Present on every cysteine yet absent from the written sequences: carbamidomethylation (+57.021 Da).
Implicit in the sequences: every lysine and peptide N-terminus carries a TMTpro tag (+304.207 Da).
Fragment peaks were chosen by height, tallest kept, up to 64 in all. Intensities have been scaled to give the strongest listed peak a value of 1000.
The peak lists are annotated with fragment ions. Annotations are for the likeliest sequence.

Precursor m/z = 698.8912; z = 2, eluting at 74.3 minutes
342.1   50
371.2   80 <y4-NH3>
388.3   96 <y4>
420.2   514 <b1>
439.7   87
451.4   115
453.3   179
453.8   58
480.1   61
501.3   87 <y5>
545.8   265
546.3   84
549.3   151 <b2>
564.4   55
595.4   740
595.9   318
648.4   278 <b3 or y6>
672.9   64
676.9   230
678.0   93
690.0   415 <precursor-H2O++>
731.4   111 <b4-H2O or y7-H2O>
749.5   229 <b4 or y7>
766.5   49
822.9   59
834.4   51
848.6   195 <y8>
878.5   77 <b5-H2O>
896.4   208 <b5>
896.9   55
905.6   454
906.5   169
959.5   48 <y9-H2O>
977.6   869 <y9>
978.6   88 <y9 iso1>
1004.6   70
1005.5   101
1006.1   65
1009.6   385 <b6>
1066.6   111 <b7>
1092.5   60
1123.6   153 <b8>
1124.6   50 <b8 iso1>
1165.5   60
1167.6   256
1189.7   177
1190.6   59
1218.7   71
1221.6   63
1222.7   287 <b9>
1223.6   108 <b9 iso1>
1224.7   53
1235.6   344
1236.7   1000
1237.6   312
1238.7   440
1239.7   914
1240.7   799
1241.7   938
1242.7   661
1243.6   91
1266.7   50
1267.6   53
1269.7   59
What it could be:
1. DEVTFLGGVR	0.99
Chemical formula: C56[13C]7H102N14[15N]2O19; Monoisotopic mass: 1395.7683 Da; Mass error: -0.3 ppm; Explained intensity: 31%; Bond coverage: 7 of 9; Species: Streptomyces formicae; Measured neutral mass: 1395.768 Da; Residues the ladder does not order: V3-F5

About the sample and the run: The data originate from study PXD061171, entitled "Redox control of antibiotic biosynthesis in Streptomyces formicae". The material is from Streptomyces formicae. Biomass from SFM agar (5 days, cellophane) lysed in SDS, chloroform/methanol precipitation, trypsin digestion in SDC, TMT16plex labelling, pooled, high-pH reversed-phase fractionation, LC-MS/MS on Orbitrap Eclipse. Sample details: material: whole-cell biomass; medium: SFM agar; time: 5 days growth. Digestion: trypsin. Acquired on Orbitrap Eclipse with CID. Fragment tolerance: 0.5 m/z.